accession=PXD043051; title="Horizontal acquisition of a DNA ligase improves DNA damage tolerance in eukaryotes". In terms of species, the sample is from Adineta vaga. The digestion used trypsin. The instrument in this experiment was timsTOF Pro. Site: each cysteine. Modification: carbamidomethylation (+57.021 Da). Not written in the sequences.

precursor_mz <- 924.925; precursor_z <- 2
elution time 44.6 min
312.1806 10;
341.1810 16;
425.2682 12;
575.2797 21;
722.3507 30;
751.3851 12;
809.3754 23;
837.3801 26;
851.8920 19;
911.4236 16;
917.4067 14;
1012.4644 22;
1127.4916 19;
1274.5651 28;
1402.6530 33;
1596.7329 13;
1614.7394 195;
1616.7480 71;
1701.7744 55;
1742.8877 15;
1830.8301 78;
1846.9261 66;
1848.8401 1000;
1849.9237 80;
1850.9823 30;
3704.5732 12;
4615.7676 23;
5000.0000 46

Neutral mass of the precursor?
A neutral mass of 1847.835 Da follows from (m/z − 1.00728) × 2.

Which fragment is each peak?
- y2, 312.18
- internal PDK, 341.18
- y3, 425.27
- b5, 575.28
- b6, 722.35
- y5, 751.39
- b7, 837.38
- y6, 911.42
- y7, 1012.46
- y8, 1127.49
- y9, 1274.57
- y10, 1402.65
- y12-H2O, 1596.73
- y12, 1614.74
- y13, 1701.77
- parent, 1848.84

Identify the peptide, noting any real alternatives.
FSPDKFDTCYYIHR
Confidence in the match: 99%

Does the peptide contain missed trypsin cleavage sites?
Yes: after K5 (1 in all).

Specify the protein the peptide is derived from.
Uncharacterized protein (XAT740_LOCUS57882, A0A816FVB5, Adineta ricciae), residues 85 to 98; the same sequence is also encoded elsewhere (other genes: 1).

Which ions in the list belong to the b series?
b5, b6 and b7.